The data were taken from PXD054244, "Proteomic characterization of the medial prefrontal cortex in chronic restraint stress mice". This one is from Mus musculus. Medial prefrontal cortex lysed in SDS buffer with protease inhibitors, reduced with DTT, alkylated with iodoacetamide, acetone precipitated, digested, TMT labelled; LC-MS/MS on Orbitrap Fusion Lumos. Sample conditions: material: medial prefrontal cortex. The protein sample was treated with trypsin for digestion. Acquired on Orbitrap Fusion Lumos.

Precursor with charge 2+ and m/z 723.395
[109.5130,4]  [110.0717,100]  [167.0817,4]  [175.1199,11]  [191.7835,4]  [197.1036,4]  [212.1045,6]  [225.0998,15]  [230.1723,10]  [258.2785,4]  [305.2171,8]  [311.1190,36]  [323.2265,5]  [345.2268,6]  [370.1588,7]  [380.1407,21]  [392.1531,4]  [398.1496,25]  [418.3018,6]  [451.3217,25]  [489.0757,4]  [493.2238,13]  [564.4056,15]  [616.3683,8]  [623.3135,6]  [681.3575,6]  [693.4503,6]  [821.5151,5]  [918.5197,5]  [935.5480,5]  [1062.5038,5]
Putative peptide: (ac)-MHSLNQEIK(tmtpro) (confident)
Modified residues: acetylation on the N-terminus and a TMTpro tag on K9 | Monoisotopic mass: 1444.7669 Da | Backbone bonds with an ion: 7 of 8 | From protein: Dual specificity protein phosphatase 19 (Dusp19, Q99N12) | Protein positions: 1-9 | Taxon: Mus musculus | Neutral mass: 1444.775 Da
Peak identities:
[109.5130,4] [none]  [110.0717,100] [imm H]  [167.0817,4] [none]  [175.1199,11] [none]  [191.7835,4] [none]  [197.1036,4] [int HS-CO]  [212.1045,6] [none]  [225.0998,15] [int HS]  [230.1723,10] [none]  [258.2785,4] [none]  [305.2171,8] [whole tag]  [311.1190,36] [b2]  [323.2265,5] [none]  [345.2268,6] [none]  [370.1588,7] [a3]  [380.1407,21] [b3-H2O]  [392.1531,4] [none]  [398.1496,25] [b3]  [418.3018,6] [none]  [451.3217,25] [y1]  [489.0757,4] [none]  [493.2238,13] [b4-H2O]  [564.4056,15] [y2]  [616.3683,8] [none]  [623.3135,6] [none]  [681.3575,6] [none]  [693.4503,6] [y3]  [821.5151,5] [y4]  [918.5197,5] [y5-NH3]  [935.5480,5] [y5]  [1062.5038,5] [none]